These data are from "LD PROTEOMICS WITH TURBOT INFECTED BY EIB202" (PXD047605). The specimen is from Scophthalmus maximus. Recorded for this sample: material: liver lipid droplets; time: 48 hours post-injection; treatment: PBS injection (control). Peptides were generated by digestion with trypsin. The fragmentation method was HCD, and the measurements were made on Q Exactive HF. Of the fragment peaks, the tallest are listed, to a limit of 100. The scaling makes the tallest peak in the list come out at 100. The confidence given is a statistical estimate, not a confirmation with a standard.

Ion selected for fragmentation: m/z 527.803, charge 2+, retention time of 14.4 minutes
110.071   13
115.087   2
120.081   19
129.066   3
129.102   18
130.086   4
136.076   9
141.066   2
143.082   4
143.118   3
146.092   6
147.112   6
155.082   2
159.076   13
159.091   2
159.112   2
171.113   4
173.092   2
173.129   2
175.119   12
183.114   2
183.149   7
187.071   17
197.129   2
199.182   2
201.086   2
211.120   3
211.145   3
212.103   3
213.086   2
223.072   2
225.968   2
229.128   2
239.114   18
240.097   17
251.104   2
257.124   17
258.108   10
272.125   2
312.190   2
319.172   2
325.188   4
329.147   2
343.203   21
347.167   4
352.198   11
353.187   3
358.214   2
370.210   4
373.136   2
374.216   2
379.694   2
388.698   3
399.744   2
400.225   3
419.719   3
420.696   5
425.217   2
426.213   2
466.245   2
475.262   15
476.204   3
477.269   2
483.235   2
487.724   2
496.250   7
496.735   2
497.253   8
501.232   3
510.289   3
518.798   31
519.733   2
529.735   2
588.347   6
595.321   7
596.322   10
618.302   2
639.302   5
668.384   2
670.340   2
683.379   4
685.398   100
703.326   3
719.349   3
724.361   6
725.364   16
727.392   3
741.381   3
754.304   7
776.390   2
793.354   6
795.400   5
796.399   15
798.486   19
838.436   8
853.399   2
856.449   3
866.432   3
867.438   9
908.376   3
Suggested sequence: QQIPITAQR, confident
Calculated mass: 1053.5931 Da; Bond coverage: 6 of 8; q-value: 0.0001; Measured neutral mass: 1053.591 Da
Assignments:
- 155.08: int TA-18
- 173.09: int TA
- 175.12: y(1)
- 183.15: int IP-28
- 211.15: int IP
- 229.13: a(2)
- 239.11: b(2)-18
- 240.10: b(2)-17
- 257.12: b(2)
- 312.19: int PIT
- 343.20: y(6)^2
- 352.20: b(3)-18
- 370.21: b(3)
- 374.22: y(3)
- 399.74: y(7)^2
- 475.26: y(4)
- 518.80: prec-18^2
- 588.35: y(5)
- 685.40: y(6)
- 798.49: y(7)